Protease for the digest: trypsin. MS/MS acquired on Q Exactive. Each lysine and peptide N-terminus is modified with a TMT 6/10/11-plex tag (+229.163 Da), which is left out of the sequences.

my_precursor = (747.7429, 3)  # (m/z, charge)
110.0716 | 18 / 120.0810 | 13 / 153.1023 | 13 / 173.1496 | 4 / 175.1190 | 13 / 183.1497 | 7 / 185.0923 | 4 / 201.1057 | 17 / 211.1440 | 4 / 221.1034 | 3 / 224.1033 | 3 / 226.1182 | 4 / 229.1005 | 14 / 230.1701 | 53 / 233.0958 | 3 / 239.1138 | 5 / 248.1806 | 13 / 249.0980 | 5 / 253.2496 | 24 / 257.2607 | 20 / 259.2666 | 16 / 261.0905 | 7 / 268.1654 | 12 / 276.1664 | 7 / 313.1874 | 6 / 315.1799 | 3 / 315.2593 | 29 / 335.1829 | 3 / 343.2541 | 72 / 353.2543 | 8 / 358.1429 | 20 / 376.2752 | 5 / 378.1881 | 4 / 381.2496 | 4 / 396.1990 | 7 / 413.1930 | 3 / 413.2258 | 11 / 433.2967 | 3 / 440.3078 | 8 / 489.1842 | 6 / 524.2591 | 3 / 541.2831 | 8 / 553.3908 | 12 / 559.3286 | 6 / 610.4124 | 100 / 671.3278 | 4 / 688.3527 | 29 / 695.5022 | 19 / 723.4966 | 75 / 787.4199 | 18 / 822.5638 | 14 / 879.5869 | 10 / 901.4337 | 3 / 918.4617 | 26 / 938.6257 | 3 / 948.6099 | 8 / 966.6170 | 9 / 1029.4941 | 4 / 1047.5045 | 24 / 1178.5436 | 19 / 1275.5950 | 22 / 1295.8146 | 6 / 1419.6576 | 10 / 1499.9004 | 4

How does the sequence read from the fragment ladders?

The uncharged mass of the precursor at m/z 747.7429 (3+) is 2240.207 Da.

y-ion ladder, read starting at the C-terminus, from H2O plus a proton (19.018):
y1 175.1190: +156.1012 = R
y2 276.1664: +101.0474 = T
y3 413.2258: +137.0594 = H
y4 541.2831: +128.0573 = Q
y5 688.3527: +147.0696 = F
y6 787.4199: +99.0672 = V
y7 918.4617: +131.0418 = M
y8 1047.5045: +129.0428 = E
y9 1178.5436: +131.0391 = M
y10 1275.5950: +97.0514 = P
y12 1419.6576: +144.0626 = perhaps G + S (order unknown)
Remaining mass between the last y ion and MH+: 821.56 = an unassigned stretch

b series, N-terminal end first, starting from the mass of a proton (1.007):
b1 343.2541: +342.2468 = L/I with the terminal +229.16
b2 440.3078: +97.0537 = P
b3 553.3908: +113.0830 = L/I
b4 610.4124: +57.0216 = G
b5 723.4966: +113.0842 = L/I
b6 822.5638: +99.0672 = V
b7 879.5869: +57.0231 = G
b8 966.6170: +87.0301 = S

With a calculated mass of 2240.201 Da, IPLGIVGSPMEMVFQHTR is the matched peptide. The masses do not tell L from I, so that choice is not read from the ladders.

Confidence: near certain
Assigned peaks: 110.07 -> H immonium | 120.08 -> F immonium | 175.12 -> y_1 | 183.15 -> internal-PL-CO | 185.09 -> internal-SP | 201.11 -> internal-PM-CO | 211.14 -> internal-PL | 221.10 -> internal-HT-H2O | 229.10 -> internal-PM | 230.17 -> whole tag | 233.10 -> internal-ME-CO | 239.11 -> internal-HT | 261.09 -> internal-ME | 268.17 -> internal-PLG | 276.17 -> y_2 | 315.26 -> a_1 | 343.25 -> b_1 | 358.14 -> internal-PME | 381.25 -> internal-PLGI | 396.20 -> y_3-NH3 | 413.19 -> internal-FQH | 413.23 -> y_3 | 440.31 -> b_2 | 489.18 -> internal-PMEM | 524.26 -> y_8++ | 541.28 -> y_4 | 553.39 -> b_3 | 610.41 -> b_4 | 671.33 -> y_5-NH3 | 688.35 -> y_5 | 695.50 -> a_5 | 723.50 -> b_5 | 787.42 -> y_6 | 822.56 -> b_6 | 879.59 -> b_7 | 901.43 -> y_7-NH3 | 918.46 -> y_7 | 938.63 -> a_8 | 948.61 -> b_8-H2O | 966.62 -> b_8 | 1029.49 -> y_8-H2O | 1047.50 -> y_8 | 1178.54 -> y_9 | 1275.60 -> y_10 | 1419.66 -> y_12